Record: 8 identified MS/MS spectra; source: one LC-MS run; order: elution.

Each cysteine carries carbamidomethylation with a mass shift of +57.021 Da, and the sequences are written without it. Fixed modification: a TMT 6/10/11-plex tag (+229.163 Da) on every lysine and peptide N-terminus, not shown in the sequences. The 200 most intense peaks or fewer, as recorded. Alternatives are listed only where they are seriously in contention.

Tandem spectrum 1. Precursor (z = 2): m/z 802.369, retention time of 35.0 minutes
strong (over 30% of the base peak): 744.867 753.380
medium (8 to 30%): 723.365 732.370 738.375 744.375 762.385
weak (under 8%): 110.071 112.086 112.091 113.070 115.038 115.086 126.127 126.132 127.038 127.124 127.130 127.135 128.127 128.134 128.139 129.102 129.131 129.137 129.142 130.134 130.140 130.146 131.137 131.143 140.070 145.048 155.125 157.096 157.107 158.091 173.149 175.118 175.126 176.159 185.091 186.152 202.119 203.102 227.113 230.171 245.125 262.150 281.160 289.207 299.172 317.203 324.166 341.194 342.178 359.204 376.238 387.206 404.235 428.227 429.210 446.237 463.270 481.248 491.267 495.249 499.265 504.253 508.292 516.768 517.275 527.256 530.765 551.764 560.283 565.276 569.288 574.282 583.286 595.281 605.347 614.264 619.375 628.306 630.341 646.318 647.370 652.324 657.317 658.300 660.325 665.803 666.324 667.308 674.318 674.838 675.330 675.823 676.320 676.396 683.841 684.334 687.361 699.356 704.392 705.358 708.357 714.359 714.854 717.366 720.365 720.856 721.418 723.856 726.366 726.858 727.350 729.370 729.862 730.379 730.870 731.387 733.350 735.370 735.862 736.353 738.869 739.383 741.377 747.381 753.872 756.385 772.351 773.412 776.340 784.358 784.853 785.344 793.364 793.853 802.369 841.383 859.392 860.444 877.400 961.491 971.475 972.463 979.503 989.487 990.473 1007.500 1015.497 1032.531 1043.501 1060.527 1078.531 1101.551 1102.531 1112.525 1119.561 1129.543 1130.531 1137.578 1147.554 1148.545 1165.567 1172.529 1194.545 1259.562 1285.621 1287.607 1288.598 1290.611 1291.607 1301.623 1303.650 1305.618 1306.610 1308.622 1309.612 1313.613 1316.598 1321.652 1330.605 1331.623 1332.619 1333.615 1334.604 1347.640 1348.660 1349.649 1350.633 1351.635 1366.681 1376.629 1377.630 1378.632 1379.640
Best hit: SSSRGS[+79.9663]SEASPSR
Confidence: very likely
Mods: phosphorylation on S6 | Calculated mass: 1602.7202 Da | Explained intensity: 49% | Backbone bonds with an ion: 12 of 12 | Protein match: Voltage-dependent calcium channel gamma-8 subunit (Cacng8, Q8VHW2) | Taxon: Mus musculus | Precursor neutral mass: 1602.723 Da | Stretches of unproven order: none
Assignments: 112.086 immonium R-NH3, 126.127 reporter, 126.132 reporter, 127.124 reporter, 127.130 reporter, 127.135 reporter, 128.127 reporter, 128.134 reporter, 128.139 reporter, 129.131 reporter, 129.137 reporter, 129.142 reporter, 130.134 reporter, 130.140 reporter, 130.146 reporter, 131.137 reporter, 131.143 reporter, 157.096 SP-CO internal, 157.107 y1-H2O, 158.091 y1-NH3, 175.118 y1, 185.091 SP internal, 230.171 tag ion, 245.125 y2-NH3, 262.150 y2, 289.207 a1, 317.203 b1, 341.194 y3-H2O, 342.178 y3-NH3, 359.204 y3, 376.238 a2, 387.206 b6-H3PO4(2+), 404.235 b2, 428.227 y4-H2O, 429.210 y4-NH3, 446.237 y4, 463.270 a3, 491.267 b3, 495.249 b8-H3PO4(2+), 499.265 y5-H2O, 517.275 y5, 530.765 b9-H3PO4(2+), 551.764 y11-H3PO4(2+), 574.282 b10-H3PO4(2+), 595.281 y12-H3PO4(2+), 614.264 b10-H2O(2+), 619.375 a4, 628.306 y6-H2O, 630.341 b4-NH3, 646.318 y6, 647.370 b4, 666.324 b12-H3PO4(2+), 676.396 a5, 687.361 b5-NH3, 704.392 b5, 733.350 y7, 753.380 prec-H3PO4(2+), 773.412 b6-H3PO4, 793.364 prec-H2O(2+), 793.853 prec-NH3(2+), 802.369 prec(2+), 859.392 y9-H3PO4, 860.444 b7-H3PO4, 989.487 b8-H3PO4, 1015.497 y10-H3PO4, 1060.527 b9-H3PO4, 1102.531 y11-H3PO4, 1147.554 b10-H3PO4

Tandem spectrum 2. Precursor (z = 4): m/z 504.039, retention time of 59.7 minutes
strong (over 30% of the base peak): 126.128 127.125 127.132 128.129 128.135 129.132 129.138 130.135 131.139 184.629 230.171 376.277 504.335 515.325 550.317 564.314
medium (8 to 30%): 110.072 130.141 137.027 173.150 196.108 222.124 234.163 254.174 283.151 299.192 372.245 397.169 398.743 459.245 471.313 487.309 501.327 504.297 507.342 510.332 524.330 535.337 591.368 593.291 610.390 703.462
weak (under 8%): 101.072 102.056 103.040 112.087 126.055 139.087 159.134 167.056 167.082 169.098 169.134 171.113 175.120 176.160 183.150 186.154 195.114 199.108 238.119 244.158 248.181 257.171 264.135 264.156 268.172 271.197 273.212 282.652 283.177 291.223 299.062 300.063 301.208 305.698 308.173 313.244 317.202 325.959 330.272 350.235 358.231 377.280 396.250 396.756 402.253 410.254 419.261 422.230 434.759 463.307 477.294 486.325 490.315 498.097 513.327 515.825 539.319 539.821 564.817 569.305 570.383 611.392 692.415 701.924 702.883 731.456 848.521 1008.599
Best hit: S[+79.9663]PVPARPLPPTSQK
Confidence: near certain
Mods: phosphorylation on S1 | Calculated mass: 2012.1226 Da | Explained intensity: 58% | Backbone bonds with an ion: 7 of 13 | Protein match: Protein LSM14 homolog A (Lsm14a, Q8K2F8) | Taxon: Mus musculus | Precursor neutral mass: 2012.127 Da | Stretches of unproven order: P2-V3, P4-R6, P7-L8, S12-Q13
Assignments: 101.072 immonium Q, 112.087 immonium R-NH3, 126.128 reporter, 127.125 reporter, 127.132 reporter, 128.129 reporter, 128.135 reporter, 129.132 reporter, 129.138 reporter, 130.135 reporter, 130.141 reporter, 131.139 reporter, 230.171 tag ion, 244.158 y2-NH3(2+), 376.277 y1, 377.280 y1 isotope, 397.169 b1, 410.254 b6-H3PO4(2+), 434.759 y6-H2O(2+), 459.245 b6(2+), 486.325 y2-H2O, 487.309 y2-NH3, 515.325 b8-H3PO4(2+), 515.825 b8-H3PO4(2+) isotope, 535.337 PARPL internal, 564.314 b8(2+), 564.817 b8(2+) isotope, 591.368 y3, 593.291 b3, 692.415 y4, 701.924 y11-H2O(2+), 702.883 b11-H2O(2+)

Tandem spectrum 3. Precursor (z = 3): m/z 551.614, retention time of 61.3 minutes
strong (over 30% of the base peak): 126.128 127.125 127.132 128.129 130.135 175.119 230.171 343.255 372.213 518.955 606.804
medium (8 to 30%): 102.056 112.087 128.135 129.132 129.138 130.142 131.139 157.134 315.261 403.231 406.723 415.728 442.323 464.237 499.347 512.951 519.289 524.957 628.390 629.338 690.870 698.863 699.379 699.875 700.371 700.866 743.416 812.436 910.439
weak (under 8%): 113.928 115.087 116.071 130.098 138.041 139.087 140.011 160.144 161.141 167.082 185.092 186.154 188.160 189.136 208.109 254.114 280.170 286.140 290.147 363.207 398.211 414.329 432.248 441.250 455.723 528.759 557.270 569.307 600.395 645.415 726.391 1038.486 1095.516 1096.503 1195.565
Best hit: IVGEDS[+79.9663]PSRLDR
Confidence: very likely
Mods: phosphorylation on S6 | Calculated mass: 1651.8134 Da | Explained intensity: 82% | Backbone bonds with an ion: 10 of 11 | Protein match: Nuclear receptor corepressor 2 (Ncor2, Q9WU42) | Taxon: Mus musculus | Precursor neutral mass: 1651.820 Da | Stretches of unproven order: P7-S8
Assignments: 102.056 immonium E, 112.087 immonium R-NH3, 126.128 reporter, 127.125 reporter, 127.132 reporter, 128.129 reporter, 128.135 reporter, 129.132 reporter, 129.138 reporter, 130.135 reporter, 130.142 reporter, 131.139 reporter, 167.082 PS-H2O internal, 175.119 y1, 185.092 PS internal, 230.171 tag ion, 280.170 y4(2+), 286.140 VGE internal, 290.147 y2, 315.261 a1, 343.255 b1, 363.207 y6-H2O(2+), 372.213 y6(2+), 403.231 y3, 406.723 y7-H3PO4(2+), 414.329 a2, 442.323 b2, 464.237 y8-H3PO4(2+), 499.347 b3, 518.955 prec-H3PO4(3+), 519.289 prec-H3PO4(3+) isotope, 528.759 y9-H3PO4(2+), 557.270 y10-H3PO4(2+), 569.307 PSRLD internal, 600.395 a4, 606.804 y11-H3PO4(2+), 628.390 b4, 629.338 y5-NH3, 690.870 b11-H3PO4(2+), 726.391 y6-NH3, 743.416 b5, 812.436 b6-H3PO4

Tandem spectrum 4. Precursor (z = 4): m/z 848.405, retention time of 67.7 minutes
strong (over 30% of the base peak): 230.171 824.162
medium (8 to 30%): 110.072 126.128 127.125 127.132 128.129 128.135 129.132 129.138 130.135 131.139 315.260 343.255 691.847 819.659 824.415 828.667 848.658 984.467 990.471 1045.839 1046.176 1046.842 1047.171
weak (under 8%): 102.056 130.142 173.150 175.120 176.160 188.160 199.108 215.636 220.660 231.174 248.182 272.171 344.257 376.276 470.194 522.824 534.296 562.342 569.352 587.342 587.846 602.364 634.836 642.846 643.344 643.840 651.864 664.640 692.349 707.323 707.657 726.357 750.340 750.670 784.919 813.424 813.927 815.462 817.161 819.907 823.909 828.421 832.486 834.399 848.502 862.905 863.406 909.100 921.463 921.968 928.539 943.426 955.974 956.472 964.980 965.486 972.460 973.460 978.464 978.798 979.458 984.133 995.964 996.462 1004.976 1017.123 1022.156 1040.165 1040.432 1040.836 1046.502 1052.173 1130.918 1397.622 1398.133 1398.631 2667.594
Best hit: LPENGGNRAEDS[+79.9663]SEGHEEEVLGGRGEK
Confidence: near certain
Mods: phosphorylation on S12 | Calculated mass: 3389.5891 Da | Explained intensity: 54% | Backbone bonds with an ion: 13 of 26 | Protein match: Receptor-type tyrosine-protein phosphatase-like N (Ptprn, Q60673) | Taxon: Mus musculus | Precursor neutral mass: 3389.591 Da | Stretches of unproven order: P2-E3, N4-R8, A9-D11, S13-E14, H16-E17, V20-L21, G22-R24, G25-E26
Assignments: 102.056 immonium E, 110.072 immonium H, 126.128 reporter, 127.125 reporter, 127.132 reporter, 128.129 reporter, 128.135 reporter, 129.132 reporter, 129.138 reporter, 130.135 reporter, 130.142 reporter, 131.139 reporter, 230.171 tag ion, 231.174 tag ion isotope, 315.260 a1, 343.255 b1, 344.257 b1 isotope, 376.276 y1, 522.824 y8(2+), 534.296 b8(2+), 562.342 y3, 569.352 b3, 587.342 y9(2+), 587.846 y9(2+) isotope, 651.864 y10(2+), 691.847 b11(2+), 692.349 b11(2+) isotope, 726.357 b12-H3PO4(2+), 784.919 y12(2+), 813.424 y13(2+), 813.927 y13(2+) isotope, 815.462 y6-NH3, 823.909 prec-H3PO4(4+), 832.486 y6, 834.399 b14-H3PO4(2+), 862.905 b15-H3PO4(2+), 863.406 b15-H3PO4(2+) isotope, 921.463 y15(2+), 921.968 y15(2+) isotope, 928.539 y7-NH3, 955.974 y16-H3PO4(2+), 956.472 y16-H3PO4(2+) isotope, 995.964 b17-H3PO4(2+), 996.462 y16-NH3(2+), 1004.976 y16(2+)

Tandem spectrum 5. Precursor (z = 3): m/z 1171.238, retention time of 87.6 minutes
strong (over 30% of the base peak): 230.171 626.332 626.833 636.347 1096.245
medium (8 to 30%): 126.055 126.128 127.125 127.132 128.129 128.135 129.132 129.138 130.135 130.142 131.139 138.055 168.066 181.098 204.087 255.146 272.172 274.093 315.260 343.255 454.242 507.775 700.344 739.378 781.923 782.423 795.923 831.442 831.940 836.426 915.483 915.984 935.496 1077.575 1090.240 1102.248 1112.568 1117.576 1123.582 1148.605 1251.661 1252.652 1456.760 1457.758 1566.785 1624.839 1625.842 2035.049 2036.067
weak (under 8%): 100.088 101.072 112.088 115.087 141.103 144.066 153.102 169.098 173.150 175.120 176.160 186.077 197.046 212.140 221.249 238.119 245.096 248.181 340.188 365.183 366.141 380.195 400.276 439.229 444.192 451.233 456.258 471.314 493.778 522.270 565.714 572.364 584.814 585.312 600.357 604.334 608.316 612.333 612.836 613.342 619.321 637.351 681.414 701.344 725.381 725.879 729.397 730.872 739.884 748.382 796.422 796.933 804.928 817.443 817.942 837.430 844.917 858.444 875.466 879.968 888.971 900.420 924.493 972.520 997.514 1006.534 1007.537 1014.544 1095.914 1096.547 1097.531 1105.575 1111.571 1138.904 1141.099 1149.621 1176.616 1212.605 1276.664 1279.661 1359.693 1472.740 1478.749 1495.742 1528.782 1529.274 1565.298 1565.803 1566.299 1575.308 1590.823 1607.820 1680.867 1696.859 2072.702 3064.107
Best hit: LGAEEERPGT[+79.9663]PELAPAPM[+15.9949]QAAAVAEPM[+15.9949]PSPR
Confidence: near certain
Mods: phosphorylation on T10, oxidation on M18 and oxidation on M27 | Calculated mass: 3510.6727 Da | Explained intensity: 55% | Backbone bonds with an ion: 15 of 30 | Protein match: SH3 and multiple ankyrin repeat domains protein 3 (Shank3, Q4ACU6) | Taxon: Mus musculus | Precursor neutral mass: 3510.692 Da | Stretches of unproven order: P8-G9, T10-L13, A14-Q19, A20-V23, A24-E25, P26-M27, P28-S29
Assignments: 101.072 immonium Q, 112.088 immonium R-NH3, 126.128 reporter, 127.125 reporter, 127.132 reporter, 128.129 reporter, 128.135 reporter, 129.132 reporter, 129.138 reporter, 130.135 reporter, 130.142 reporter, 131.139 reporter, 175.120 y1, 230.171 tag ion, 255.146 y2-NH3, 272.172 y2, 315.260 a1, 340.188 PEL internal, 343.255 b1, 400.276 b2, 439.229 y4-NH3, 444.192 APM[+15.9949]Q internal, 456.258 y4, 471.314 b3, 507.775 b7(2+), 572.364 a4, 584.814 b9(2+), 585.312 b9(2+) isotope, 600.357 b4, 626.332 b10-H3PO4(2+), 626.833 b10-H3PO4(2+) isotope, 636.347 y6-CH4SO, 637.351 y6-CH4SO isotope, 700.344 y6, 701.344 y6 isotope, 729.397 b5, 739.378 b12-H3PO4(2+), 739.884 b12-H3PO4(2+) isotope, 795.923 b13-H3PO4(2+), 796.422 b13-H3PO4(2+) isotope, 831.442 b14-H3PO4(2+), 831.940 b14-H3PO4(2+) isotope, 836.426 y8-CH4SO, 837.430 y8-CH4SO isotope, 844.917 b13(2+), 858.444 b6, 879.968 b15-H3PO4(2+), 900.420 y8, 915.483 b16-H3PO4(2+), 915.984 b16-H3PO4(2+) isotope, 935.496 y9-CH4SO, 997.514 b7-NH3, 1006.534 y10-CH4SO, 1007.537 y10-CH4SO isotope, 1014.544 b7, 1077.575 y11-CH4SO, 1148.605 y12-CH4SO, 1212.605 y12, 1251.661 b10-H3PO4, 1276.664 y13-CH4SO, 1590.823 b13-H3PO4

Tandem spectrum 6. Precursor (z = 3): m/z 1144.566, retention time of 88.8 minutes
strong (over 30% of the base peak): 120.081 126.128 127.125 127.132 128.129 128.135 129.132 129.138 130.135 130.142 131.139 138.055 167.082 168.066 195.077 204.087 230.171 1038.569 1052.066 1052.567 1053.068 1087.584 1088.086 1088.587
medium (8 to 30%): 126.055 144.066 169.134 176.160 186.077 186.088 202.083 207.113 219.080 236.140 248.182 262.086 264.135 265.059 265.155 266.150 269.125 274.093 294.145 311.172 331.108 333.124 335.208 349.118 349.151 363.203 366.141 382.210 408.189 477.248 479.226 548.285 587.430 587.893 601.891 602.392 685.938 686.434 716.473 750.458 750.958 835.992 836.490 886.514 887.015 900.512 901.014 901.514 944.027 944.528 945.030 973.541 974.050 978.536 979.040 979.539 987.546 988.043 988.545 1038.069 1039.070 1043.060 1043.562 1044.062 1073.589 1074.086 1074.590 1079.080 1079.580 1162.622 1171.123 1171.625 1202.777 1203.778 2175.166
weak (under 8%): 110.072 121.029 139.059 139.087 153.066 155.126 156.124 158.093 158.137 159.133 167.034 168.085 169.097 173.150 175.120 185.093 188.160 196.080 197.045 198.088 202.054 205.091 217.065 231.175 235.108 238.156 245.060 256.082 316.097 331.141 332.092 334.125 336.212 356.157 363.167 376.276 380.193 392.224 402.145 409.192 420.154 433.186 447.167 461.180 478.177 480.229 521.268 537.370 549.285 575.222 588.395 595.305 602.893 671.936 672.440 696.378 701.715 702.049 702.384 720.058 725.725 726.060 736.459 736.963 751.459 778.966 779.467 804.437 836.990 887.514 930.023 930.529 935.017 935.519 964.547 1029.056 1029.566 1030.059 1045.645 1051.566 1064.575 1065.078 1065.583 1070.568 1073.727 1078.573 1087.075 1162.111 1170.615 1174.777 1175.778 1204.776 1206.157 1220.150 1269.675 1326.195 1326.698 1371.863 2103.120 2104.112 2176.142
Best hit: KEKEPAEGNESSEAPS[+79.9663]PVNAM[+15.9949]NSFV
Confidence: very likely
Mods: phosphorylation on S16 and oxidation on M21 | Calculated mass: 3430.6572 Da | Explained intensity: 58% | Backbone bonds with an ion: 14 of 24 | Protein match: Neuronal cell adhesion molecule (Nrcam, Q810U4) | Taxon: Mus musculus | Precursor neutral mass: 3430.676 Da | Stretches of unproven order: P5-A6, P15-S23, F24-V25
Assignments: 120.081 immonium F, 126.128 reporter, 127.125 reporter, 127.132 reporter, 128.129 reporter, 128.135 reporter, 129.132 reporter, 129.138 reporter, 130.135 reporter, 130.142 reporter, 131.139 reporter, 230.171 tag ion, 231.175 tag ion isotope, 265.155 y2, 311.172 PVN internal, 331.108 M[+15.9949]NS-H2O internal, 331.141 NSF-H2O internal, 333.124 NAM[+15.9949] internal, 334.125 NAM[+15.9949] internal isotope, 349.118 M[+15.9949]NS internal, 349.151 NSF internal, 382.210 PVNA internal, 420.154 AM[+15.9949]NS internal, 447.167 NAM[+15.9949]N internal, 461.180 PS[+79.9663]PV internal, 537.370 b3(2+), 575.222 PS[+79.9663]PVN internal, 587.430 b1, 601.891 b4(2+), 602.392 b4(2+) isotope, 602.893 b4(2+) 2nd isotope, 685.938 b6(2+), 686.434 b6(2+) isotope, 716.473 b2, 750.458 b7(2+), 750.958 b7(2+) isotope, 751.459 b7(2+) 2nd isotope, 778.966 b8(2+), 779.467 b8(2+) isotope, 835.992 b9(2+), 836.490 b9(2+) isotope, 836.990 b9(2+) 2nd isotope, 900.512 b10(2+), 901.014 b10(2+) isotope, 901.514 b10(2+) 2nd isotope, 935.017 b11-H2O(2+), 935.519 b11-NH3(2+), 944.027 b11(2+), 944.528 b11(2+) isotope, 945.030 b11(2+) 2nd isotope, 978.536 b12-H2O(2+), 979.040 b12-H2O(2+) isotope, 979.539 b12-H2O(2+) 2nd isotope, 987.546 b12(2+), 988.043 b12(2+) isotope, 988.545 b12(2+) 2nd isotope, 1043.060 b13-H2O(2+), 1043.562 b13-H2O(2+) isotope, 1044.062 b13-H2O(2+) 2nd isotope, 1052.066 b13(2+), 1052.567 b13(2+) isotope, 1053.068 b13(2+) 2nd isotope, 1073.727 b3, 1078.573 b14-H2O(2+), 1079.080 b14-NH3(2+), 1079.580 b14-NH3(2+) isotope, 1087.584 b14(2+), 1088.086 b14(2+) isotope, 1088.587 b14(2+) 2nd isotope, 1170.615 b16-H3PO4(2+), 1174.777 a4, 1202.777 b4, 1203.778 b4 isotope, 1204.776 b4 2nd isotope, 2103.120 b13, 2104.112 b13 isotope

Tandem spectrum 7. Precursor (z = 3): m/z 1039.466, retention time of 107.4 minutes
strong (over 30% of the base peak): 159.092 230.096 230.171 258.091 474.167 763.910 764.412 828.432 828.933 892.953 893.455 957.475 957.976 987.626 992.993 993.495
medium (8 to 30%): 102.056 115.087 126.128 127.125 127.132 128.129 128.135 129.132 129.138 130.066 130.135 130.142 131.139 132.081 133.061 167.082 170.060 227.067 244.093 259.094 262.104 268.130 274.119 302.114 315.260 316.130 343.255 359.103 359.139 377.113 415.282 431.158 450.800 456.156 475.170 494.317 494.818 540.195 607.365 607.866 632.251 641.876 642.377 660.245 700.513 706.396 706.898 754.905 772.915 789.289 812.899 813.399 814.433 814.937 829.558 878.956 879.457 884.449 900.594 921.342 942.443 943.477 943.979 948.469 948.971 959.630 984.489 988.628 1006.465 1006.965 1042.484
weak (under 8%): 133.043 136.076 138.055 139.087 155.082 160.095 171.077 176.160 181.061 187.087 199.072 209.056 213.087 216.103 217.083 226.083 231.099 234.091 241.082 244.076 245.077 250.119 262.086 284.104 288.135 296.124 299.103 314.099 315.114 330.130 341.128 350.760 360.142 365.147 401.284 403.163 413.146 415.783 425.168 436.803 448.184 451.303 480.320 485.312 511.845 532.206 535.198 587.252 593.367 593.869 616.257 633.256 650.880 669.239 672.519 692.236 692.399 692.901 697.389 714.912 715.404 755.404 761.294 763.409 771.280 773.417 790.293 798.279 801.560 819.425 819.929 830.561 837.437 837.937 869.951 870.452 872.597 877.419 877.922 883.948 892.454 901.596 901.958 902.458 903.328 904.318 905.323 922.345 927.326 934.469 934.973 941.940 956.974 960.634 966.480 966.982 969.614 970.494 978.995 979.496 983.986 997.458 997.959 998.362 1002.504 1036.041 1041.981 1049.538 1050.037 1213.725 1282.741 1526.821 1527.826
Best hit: IKEASPES[+79.9663]EDEEEALPCTDWEN
Confidence: near certain
Mods: phosphorylation on S8 | Calculated mass: 3115.3623 Da | Explained intensity: 75% | Backbone bonds with an ion: 15 of 21 | Protein match: Junction-mediating and -regulatory protein (Jmy, Q9QXM1) | Taxon: Mus musculus | Precursor neutral mass: 3115.376 Da | Stretches of unproven order: P6-E7, S8-D10, P16-D19
Assignments: 102.056 immonium E, 126.128 reporter, 127.125 reporter, 127.132 reporter, 128.129 reporter, 128.135 reporter, 129.132 reporter, 129.138 reporter, 130.135 reporter, 130.142 reporter, 131.139 reporter, 133.043 immonium C(cam), 133.061 y1, 159.092 immonium W, 160.095 immonium W isotope, 199.072 TD-H2O internal, 217.083 TD internal, 230.096 PC-CO internal, 230.171 tag ion, 231.099 EE-CO internal, 234.091 CT-CO internal, 241.082 EE-H2O internal, 244.076 CT-H2O internal, 244.093 y2-H2O, 245.077 y2-NH3, 258.091 PC internal, 259.094 EE internal, 262.086 CT internal, 262.104 y2, 274.119 DW-CO internal, 288.135 WE-CO internal, 302.114 DW internal, 315.260 a1, 316.130 WE internal, 330.130 EEA internal, 341.128 PCT-H2O internal, 343.255 b1, 350.760 b2(2+), 359.103 CTD-H2O internal, 359.139 PCT internal, 360.142 PCT internal isotope, 377.113 CTD internal, 403.163 TDW internal, 415.282 b3(2+), 415.783 b3(2+) isotope, 431.158 y3-NH3, 448.184 y3, 450.800 b4(2+), 451.303 b4(2+) isotope, 474.167 PCTD internal, 475.170 PCTD internal isotope, 485.312 b5-H2O(2+), 494.317 b5(2+), 494.818 b5(2+) isotope, 532.206 TDWE internal, 607.365 b7(2+), 607.866 b7(2+) isotope, 641.876 b8-H3PO4(2+), 642.377 b8-H3PO4(2+) isotope, 660.245 PCTDW internal, 672.519 a2, 700.513 b2, 706.396 b9-H3PO4(2+), 706.898 b9-H3PO4(2+) isotope, 763.910 b10-H3PO4(2+), 764.412 b10-H3PO4(2+) isotope, 789.289 PCTDWE internal, 790.293 PCTDWE internal isotope, 801.560 a3, 812.899 b10(2+), 813.399 b10(2+) isotope, 828.432 b11-H3PO4(2+), 828.933 b11-H3PO4(2+) isotope, 829.558 b3, 830.561 b3 isotope, 872.597 a4, 877.419 b11(2+), 877.922 b11(2+) isotope, 892.953 b12-H3PO4(2+), 893.455 b12-H3PO4(2+) isotope, 900.594 b4, 901.596 b4 isotope, 903.328 y7-H2O, 904.318 y7-NH3, 905.323 y7-NH3 isotope, 921.342 y7, 922.345 y7 isotope, 941.940 b12(2+), 942.443 b12(2+) isotope, 957.475 b13-H3PO4(2+), 957.976 b13-H3PO4(2+) isotope, 959.630 a5, 960.634 a5 isotope, 969.614 b5-H2O, 987.626 b5, 988.628 b5 isotope, 992.993 b14-H3PO4(2+), 993.495 b14-H3PO4(2+) isotope, 997.458 b13-H2O(2+), 997.959 b13-H2O(2+) isotope, 1006.465 b13(2+), 1006.965 b13(2+) isotope, 1041.981 b14(2+), 1049.538 b15-H3PO4(2+), 1050.037 b15-H3PO4(2+) isotope, 1213.725 b7, 1282.741 b8-H3PO4, 1526.821 b10-H3PO4, 1527.826 b10-H3PO4 isotope

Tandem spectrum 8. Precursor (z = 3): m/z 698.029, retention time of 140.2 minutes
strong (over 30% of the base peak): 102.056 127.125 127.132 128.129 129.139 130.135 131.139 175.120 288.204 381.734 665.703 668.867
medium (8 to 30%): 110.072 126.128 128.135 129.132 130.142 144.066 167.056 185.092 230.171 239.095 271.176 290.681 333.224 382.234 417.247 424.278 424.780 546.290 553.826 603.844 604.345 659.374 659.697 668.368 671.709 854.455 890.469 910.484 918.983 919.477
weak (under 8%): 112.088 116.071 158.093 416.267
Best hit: HRGLS[+79.9663]LTETELEELR
Confidence: very likely
Mods: phosphorylation on S5 | Calculated mass: 2091.0564 Da | Explained intensity: 67% | Backbone bonds with an ion: 6 of 14 | Protein match: Coiled-coil domain-containing protein 136 (Ccdc136, Q3TVA9) | Taxon: Mus musculus | Precursor neutral mass: 2091.065 Da | Stretches of unproven order: H1-G3, L4-E10
Assignments: 102.056 immonium E, 110.072 immonium H, 112.088 immonium R-NH3, 126.128 reporter, 127.125 reporter, 127.132 reporter, 128.129 reporter, 128.135 reporter, 129.132 reporter, 129.139 reporter, 130.135 reporter, 130.142 reporter, 131.139 reporter, 158.093 y1-NH3, 175.120 y1, 230.171 tag ion, 271.176 y2-NH3, 288.204 y2, 290.681 b3(2+), 381.734 b5-H3PO4(2+), 382.234 b5-H3PO4(2+) isotope, 417.247 y3, 546.290 y4, 603.844 b9-H3PO4(2+), 604.345 b9-H3PO4(2+) isotope, 659.374 y5, 668.368 b10-H3PO4(2+)

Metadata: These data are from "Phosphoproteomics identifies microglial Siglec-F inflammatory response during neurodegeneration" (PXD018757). The sample comes from Mus musculus. Conditions of this sample: method: TMT labelled, phosphopeptide enrichment, LC-MS/MS. Peptides were generated by digestion with trypsin. Fragmentation type: HCD.